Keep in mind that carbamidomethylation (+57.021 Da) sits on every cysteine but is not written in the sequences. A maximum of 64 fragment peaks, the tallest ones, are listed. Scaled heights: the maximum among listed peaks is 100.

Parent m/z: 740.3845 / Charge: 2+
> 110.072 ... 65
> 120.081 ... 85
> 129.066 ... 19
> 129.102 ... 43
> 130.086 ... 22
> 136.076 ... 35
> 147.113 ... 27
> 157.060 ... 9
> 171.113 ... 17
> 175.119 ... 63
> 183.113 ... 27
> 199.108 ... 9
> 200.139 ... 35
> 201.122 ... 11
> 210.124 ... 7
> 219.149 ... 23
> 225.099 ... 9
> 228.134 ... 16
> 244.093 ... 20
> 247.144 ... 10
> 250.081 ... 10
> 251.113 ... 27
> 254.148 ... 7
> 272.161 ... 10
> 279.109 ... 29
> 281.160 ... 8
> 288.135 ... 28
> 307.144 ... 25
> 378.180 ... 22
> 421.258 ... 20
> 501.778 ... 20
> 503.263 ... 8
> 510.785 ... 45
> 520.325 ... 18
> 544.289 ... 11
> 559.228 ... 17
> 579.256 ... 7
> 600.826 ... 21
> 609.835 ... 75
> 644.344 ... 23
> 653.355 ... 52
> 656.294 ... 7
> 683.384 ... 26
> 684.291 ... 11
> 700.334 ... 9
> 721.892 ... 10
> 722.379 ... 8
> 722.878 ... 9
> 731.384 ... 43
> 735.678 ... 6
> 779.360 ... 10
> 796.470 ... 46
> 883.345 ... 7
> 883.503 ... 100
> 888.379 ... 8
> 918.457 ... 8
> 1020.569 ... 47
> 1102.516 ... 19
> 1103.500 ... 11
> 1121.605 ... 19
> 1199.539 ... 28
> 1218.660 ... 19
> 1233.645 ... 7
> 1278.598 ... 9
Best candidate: SSSPTHSLYVFVR - near certain
Mods: none
Calculated mass: 1478.7518 Da
Precursor error: +1.8 ppm
Observed mass: 1478.754 Da
Residues the ladder does not order: F11-V12
Identified fragments:
> 110.072 ... 65 <imm H>
> 120.081 ... 85 <imm F>
> 129.066 ... 19 <?>
> 129.102 ... 43 <?>
> 130.086 ... 22 <?>
> 136.076 ... 35 <imm Y>
> 147.113 ... 27 <?>
> 157.060 ... 9 <b2-H2O>
> 171.113 ... 17 <PT-CO internal>
> 175.119 ... 63 <y1>
> 183.113 ... 27 <SL-H2O internal>
> 199.108 ... 9 <PT internal>
> 200.139 ... 35 <?>
> 201.122 ... 11 <SL internal>
> 210.124 ... 7 <?>
> 219.149 ... 23 <VF-CO internal>
> 225.099 ... 9 <HS internal>
> 228.134 ... 16 <?>
> 244.093 ... 20 <b3-H2O>
> 247.144 ... 10 <VF internal>
> 250.081 ... 10 <?>
> 251.113 ... 27 <?>
> 254.148 ... 7 <?>
> 272.161 ... 10 <?>
> 279.109 ... 29 <?>
> 281.160 ... 8 <?>
> 288.135 ... 28 <?>
> 307.144 ... 25 <?>
> 378.180 ... 22 <?>
> 421.258 ... 20 <y3>
> 501.778 ... 20 <y8-H2O^2>
> 503.263 ... 8 <?>
> 510.785 ... 45 <y8^2>
> 520.325 ... 18 <y4>
> 544.289 ... 11 <?>
> 559.228 ... 17 <?>
> 579.256 ... 7 <b6-H2O>
> 600.826 ... 21 <y10-H2O^2>
> 609.835 ... 75 <y10^2>
> 644.344 ... 23 <y11-H2O^2>
> 653.355 ... 52 <y11^2>
> 656.294 ... 7 <a7>
> 683.384 ... 26 <y5>
> 684.291 ... 11 <b7>
> 700.334 ... 9 <?>
> 721.892 ... 10 <?>
> 722.379 ... 8 <?>
> 722.878 ... 9 <?>
> 731.384 ... 43 <prec-H2O^2>
> 735.678 ... 6 <?>
> 779.360 ... 10 <b8-H2O>
> 796.470 ... 46 <y6>
> 883.345 ... 7 <?>
> 883.503 ... 100 <y7>
> 888.379 ... 8 <?>
> 918.457 ... 8 <?>
> 1020.569 ... 47 <y8>
> 1102.516 ... 19 <?>
> 1103.500 ... 11 <?>
> 1121.605 ... 19 <y9>
> 1199.539 ... 28 <?>
> 1218.660 ... 19 <y10>
> 1233.645 ... 7 <?>
> 1278.598 ... 9 <?>

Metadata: This sample is of Homo sapiens origin. Conditions of this sample: material: peripheral blood mononuclear cell nuclear extract; treatment: none (nuclear proteome); extract: nuclear extract, FASP digest; method: label-free, SAX fractionation; fraction: SAX pH 8. The technique used to fragment the peptides was HCD.